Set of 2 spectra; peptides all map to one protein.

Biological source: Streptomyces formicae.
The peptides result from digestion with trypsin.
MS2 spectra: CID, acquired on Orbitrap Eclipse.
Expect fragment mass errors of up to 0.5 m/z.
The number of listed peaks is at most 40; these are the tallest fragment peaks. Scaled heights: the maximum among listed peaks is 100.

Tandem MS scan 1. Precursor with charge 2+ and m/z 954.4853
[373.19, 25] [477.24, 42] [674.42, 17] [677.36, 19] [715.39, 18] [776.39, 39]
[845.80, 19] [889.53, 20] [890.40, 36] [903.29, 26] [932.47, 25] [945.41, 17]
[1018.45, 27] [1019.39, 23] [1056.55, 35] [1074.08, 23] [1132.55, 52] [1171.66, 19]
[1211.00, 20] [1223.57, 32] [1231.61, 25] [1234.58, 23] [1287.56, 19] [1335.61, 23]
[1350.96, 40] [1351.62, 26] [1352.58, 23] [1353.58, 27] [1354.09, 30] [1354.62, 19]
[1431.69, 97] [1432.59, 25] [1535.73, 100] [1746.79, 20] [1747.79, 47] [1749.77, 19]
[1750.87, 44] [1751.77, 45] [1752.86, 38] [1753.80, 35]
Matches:
1) (tmtpro)-GDSLVLESEWDTPR: 99%
Fragment annotation: y(3) = 373.19 | b(2) = 477.24 | y(5) = 674.42 | b(4) = 677.36 | b(5) = 776.39 | b(6) = 889.53 | y(7) = 890.40 | precursor-H2O^2 = 945.41 | b(7) = 1018.45 | y(8) = 1019.39 | y(9) = 1132.55 | y(10) = 1231.61 | b(9) = 1234.58 | y(12) = 1431.69 | y(12) M+1 = 1432.59 | b(11) = 1535.73

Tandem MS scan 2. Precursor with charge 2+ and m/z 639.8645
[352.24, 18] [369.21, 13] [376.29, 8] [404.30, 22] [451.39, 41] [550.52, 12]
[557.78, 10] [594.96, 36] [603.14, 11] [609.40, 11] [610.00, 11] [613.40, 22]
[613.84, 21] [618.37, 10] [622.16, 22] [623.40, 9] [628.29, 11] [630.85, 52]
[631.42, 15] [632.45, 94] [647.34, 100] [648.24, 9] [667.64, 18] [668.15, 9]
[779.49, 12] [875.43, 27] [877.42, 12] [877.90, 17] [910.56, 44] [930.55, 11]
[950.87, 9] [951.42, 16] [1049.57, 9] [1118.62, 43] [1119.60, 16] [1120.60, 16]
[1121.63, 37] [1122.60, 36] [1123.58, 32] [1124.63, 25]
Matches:
1) (tmtpro)-VIDFMPPR: 98%
Fragment annotation: y(3)-NH3 = 352.24 | y(3) = 369.21 | a(1) = 376.29 | b(1) = 404.30 | precursor-H2O^2 = 630.85 | b(3) = 632.45 | y(5) = 647.34 | y(5) M+1 = 648.24 | b(4) = 779.49 | y(7) = 875.43 | b(5) = 910.56

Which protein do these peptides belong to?
Trehalase (KY5_1677, A0A291Q5C8).

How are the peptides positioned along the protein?
GDSLVLESEWDTPR (74-87), VIDFMPPR (92-99).

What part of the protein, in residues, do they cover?
22 out of 601 residues (4%).